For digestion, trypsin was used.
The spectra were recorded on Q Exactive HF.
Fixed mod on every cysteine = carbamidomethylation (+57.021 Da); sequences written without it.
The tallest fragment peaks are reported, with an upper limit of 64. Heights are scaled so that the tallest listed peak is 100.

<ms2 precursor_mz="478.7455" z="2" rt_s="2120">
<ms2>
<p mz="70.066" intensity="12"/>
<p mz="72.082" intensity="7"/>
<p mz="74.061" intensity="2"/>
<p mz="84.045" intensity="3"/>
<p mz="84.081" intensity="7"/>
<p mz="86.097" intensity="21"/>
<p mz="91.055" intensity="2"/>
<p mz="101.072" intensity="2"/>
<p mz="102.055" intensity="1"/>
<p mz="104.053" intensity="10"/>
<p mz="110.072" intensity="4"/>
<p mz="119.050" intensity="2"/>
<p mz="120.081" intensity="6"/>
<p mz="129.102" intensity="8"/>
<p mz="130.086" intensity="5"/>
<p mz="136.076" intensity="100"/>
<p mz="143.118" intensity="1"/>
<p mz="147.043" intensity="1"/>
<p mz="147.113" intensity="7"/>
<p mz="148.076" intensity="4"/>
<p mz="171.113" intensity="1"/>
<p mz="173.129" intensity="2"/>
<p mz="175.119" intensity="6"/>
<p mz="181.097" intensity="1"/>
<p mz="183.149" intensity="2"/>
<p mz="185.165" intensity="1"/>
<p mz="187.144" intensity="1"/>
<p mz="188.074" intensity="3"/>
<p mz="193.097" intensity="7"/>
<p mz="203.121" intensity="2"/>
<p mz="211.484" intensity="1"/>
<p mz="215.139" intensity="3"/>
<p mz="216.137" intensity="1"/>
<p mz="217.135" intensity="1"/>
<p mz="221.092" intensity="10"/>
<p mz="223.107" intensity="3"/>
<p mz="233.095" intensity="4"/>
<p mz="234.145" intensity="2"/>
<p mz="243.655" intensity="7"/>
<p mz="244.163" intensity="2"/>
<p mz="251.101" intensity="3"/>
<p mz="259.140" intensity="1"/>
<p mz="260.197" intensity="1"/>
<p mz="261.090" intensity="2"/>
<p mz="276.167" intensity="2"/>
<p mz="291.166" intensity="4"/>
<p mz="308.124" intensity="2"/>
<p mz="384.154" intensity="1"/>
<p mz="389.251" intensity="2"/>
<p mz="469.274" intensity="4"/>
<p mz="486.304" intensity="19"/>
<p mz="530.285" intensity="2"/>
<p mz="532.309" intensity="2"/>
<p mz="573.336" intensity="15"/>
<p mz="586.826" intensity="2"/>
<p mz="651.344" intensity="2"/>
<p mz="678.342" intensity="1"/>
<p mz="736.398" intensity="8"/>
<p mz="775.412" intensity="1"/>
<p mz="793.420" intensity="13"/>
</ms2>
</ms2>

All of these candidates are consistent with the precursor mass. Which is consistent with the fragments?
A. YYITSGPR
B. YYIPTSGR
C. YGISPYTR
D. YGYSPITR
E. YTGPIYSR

Candidate D: YGYSPITR. Looking at matched b and y ions, we get 3 for A, 3 for B, 5 for C, 10 for D and 2 for E.

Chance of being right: 0.99
Assigned peaks: {"175.119": "y1", "276.167": "y2", "389.251": "y3", "486.304": "y4", "243.655": "y4++", "573.336": "y5", "736.398": "y6", "793.420": "y7", "221.092": "b2", "384.154": "b3", "259.140": "y2-NH3", "469.274": "y4-NH3", "775.412": "y7-H2O", "193.097": "a2", "187.144": "internal-IT-CO", "215.139": "internal-IT", "223.107": "internal-YS-CO", "251.101": "internal-YS", "308.124": "internal-GYS", "70.066": "Imm-P", "74.061": "Imm-T", "86.097": "Imm-L/I", "136.076": "Imm-Y"}